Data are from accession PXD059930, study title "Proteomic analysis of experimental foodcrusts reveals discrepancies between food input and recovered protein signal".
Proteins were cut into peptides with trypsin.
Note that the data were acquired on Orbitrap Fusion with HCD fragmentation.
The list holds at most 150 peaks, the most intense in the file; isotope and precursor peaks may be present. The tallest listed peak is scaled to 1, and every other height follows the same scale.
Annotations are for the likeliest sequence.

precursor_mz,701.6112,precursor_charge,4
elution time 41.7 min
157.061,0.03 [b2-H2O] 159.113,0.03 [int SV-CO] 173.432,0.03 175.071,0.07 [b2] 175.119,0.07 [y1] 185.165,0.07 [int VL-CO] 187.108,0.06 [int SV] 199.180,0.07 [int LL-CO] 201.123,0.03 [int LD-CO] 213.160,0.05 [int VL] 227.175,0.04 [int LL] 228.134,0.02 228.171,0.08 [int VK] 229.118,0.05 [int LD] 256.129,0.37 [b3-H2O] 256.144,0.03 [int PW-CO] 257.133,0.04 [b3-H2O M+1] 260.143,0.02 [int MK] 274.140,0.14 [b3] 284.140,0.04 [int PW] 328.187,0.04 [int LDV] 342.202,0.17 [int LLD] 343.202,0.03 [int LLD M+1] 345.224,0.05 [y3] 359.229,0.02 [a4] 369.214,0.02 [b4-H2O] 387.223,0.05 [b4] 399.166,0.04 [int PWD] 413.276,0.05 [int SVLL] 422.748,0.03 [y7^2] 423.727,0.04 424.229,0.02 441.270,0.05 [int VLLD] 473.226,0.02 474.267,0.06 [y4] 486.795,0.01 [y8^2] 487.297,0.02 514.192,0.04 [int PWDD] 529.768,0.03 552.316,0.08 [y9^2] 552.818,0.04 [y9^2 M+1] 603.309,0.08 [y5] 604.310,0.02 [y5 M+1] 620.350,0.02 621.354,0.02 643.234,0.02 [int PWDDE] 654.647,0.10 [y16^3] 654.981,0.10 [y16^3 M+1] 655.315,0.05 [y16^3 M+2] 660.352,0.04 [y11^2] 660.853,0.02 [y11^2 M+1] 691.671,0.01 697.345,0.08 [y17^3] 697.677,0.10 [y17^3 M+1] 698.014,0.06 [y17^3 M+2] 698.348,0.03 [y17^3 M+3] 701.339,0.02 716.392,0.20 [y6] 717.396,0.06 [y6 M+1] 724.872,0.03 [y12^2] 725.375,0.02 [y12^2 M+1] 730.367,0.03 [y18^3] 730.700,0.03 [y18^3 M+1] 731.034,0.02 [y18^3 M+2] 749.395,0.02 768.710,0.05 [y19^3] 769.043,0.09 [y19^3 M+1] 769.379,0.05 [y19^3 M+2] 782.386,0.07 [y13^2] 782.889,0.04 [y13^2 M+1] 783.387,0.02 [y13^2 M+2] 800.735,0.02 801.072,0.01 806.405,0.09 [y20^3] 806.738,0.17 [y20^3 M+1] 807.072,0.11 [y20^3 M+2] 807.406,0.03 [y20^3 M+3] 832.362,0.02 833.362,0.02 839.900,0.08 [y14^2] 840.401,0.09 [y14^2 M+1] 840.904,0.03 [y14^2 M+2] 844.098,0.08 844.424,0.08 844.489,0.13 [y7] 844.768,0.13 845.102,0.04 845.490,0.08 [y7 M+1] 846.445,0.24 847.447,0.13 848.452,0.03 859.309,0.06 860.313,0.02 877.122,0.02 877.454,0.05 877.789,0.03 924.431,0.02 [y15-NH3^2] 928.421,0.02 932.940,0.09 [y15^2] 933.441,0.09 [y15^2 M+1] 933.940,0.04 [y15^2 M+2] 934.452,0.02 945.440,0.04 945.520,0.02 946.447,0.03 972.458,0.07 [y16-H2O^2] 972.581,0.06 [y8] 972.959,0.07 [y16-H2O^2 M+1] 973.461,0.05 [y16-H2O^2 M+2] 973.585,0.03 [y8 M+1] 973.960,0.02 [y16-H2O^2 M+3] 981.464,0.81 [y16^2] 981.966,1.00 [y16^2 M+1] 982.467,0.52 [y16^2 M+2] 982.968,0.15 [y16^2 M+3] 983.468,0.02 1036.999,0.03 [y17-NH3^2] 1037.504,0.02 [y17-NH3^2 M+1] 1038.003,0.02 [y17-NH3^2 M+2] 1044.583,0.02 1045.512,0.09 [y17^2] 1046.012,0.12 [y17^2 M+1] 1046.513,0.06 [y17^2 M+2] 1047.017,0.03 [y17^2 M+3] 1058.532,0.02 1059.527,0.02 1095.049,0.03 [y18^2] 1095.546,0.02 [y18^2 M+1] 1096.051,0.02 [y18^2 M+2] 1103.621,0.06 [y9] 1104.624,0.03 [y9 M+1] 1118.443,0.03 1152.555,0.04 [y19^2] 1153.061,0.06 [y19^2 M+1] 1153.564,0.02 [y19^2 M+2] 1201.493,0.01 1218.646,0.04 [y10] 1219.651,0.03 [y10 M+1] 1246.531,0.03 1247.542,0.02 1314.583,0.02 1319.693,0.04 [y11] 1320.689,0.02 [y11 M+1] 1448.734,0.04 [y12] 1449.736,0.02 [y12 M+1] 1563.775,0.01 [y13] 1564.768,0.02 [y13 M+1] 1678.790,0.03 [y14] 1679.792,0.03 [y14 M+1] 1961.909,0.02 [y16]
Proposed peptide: SSVLLDVKPWDDETDMKKLEEAVR
Estimated confidence: 99%
Lower-ranked matches: none in contention
Molecular formula: C122H199N31O42S; Explained intensity: 84%; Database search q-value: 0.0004; Organism: Beta vulgaris; Order taken from the database: A22-V23